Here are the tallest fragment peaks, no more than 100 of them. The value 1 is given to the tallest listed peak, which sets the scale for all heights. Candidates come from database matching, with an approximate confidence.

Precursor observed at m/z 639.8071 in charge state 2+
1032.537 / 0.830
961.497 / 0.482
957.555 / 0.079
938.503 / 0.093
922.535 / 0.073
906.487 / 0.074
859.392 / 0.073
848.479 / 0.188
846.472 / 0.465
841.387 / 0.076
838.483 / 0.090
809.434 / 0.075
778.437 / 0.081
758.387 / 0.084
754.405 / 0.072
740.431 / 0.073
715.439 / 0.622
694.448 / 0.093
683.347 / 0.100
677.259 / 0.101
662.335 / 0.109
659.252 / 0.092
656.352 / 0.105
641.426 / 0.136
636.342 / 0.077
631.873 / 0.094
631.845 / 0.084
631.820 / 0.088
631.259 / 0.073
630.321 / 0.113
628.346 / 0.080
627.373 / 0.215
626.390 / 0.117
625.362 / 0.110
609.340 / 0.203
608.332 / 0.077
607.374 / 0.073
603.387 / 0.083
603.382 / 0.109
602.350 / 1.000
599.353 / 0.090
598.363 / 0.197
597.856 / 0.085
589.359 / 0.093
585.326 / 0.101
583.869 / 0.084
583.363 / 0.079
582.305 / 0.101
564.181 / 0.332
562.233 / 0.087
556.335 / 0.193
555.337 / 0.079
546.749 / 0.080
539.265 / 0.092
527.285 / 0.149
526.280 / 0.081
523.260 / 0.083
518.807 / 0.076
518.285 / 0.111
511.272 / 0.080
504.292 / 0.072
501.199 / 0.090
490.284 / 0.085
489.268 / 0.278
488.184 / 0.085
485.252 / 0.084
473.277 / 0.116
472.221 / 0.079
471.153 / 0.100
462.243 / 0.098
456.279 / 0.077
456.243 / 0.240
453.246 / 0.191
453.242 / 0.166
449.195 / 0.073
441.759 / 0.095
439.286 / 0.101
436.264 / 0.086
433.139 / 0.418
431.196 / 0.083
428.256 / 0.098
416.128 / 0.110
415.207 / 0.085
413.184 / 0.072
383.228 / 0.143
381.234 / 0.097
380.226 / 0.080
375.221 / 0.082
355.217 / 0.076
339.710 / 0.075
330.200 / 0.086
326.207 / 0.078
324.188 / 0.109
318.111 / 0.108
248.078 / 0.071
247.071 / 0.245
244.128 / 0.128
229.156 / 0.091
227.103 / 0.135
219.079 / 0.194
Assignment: DMADMLLNDIK (high)
Mods: none
Chemical formula: C53H91N13O19S2
Precursor mass error: +0.1 ppm
Matched intensity: 41%
Neutral mass: 1277.600 Da
Interpreted peaks:
219.079: a2
247.071: b2
318.111: b3
375.221: y3
431.196: int ADML
433.139: b4
456.243: int LLND
489.268: y4
564.181: b5
585.326: y5-NH3
602.350: y5
659.252: b6-H2O
677.259: b6
715.439: y6
846.472: y7
961.497: y8
1032.537: y9

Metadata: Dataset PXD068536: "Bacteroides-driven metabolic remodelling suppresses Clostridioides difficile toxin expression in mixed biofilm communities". This one is from Phocaeicola dorei CL02T00C15. Sample conditions: strain: CL02T00C15; medium: SAB+ broth. Peptides were produced with trypsin as the protease. The experiment used timsTOF Pro as its mass spectrometer.